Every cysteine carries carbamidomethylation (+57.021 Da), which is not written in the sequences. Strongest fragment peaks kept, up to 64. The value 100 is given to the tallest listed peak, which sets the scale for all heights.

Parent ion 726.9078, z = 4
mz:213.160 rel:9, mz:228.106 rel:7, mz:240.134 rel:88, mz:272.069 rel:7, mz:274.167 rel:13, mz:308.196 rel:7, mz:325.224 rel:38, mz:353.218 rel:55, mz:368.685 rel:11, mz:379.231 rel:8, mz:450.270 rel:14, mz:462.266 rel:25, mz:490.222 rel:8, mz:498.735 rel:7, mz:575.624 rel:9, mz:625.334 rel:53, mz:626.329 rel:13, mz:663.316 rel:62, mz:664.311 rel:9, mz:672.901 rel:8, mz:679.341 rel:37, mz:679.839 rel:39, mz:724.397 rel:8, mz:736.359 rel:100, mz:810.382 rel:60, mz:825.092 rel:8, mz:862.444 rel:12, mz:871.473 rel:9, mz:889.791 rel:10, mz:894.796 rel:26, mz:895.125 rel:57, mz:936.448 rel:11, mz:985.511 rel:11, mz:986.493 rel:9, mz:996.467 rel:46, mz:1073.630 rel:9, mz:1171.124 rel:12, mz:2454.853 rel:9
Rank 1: IVPAALPPLAEVKPQLTAVWFGQEMAK (0.60)
Neutral mass: 2903.602 Da
Peak assignments: 213.16: b(2), 240.13: PAA internal, 308.20: LPP internal, 325.22: VKP internal, 353.22: PAAL internal, 450.27: PAALP internal, 490.22: y(8)-NH3²⁺, 498.74: y(8)²⁺, 663.32: y(6), 810.38: y(7), 996.47: y(8)
Probably co-isolated: GYPLLDHHFTPRPGAAETAFVYSISR, charge 4, m/z 726.37; its peaks: 462.27: y(4), 625.33: y(5), 724.40: y(6), 871.47: y(7)

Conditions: Taxonomy: Caulobacter vibrioides. Sample conditions: strain: NA1000 derivative; material: cells; extract: anti-FLAG co-immunoprecipitation after formaldehyde crosslinking. Proteolysis: trypsin. Measured on Q Exactive Plus (HCD).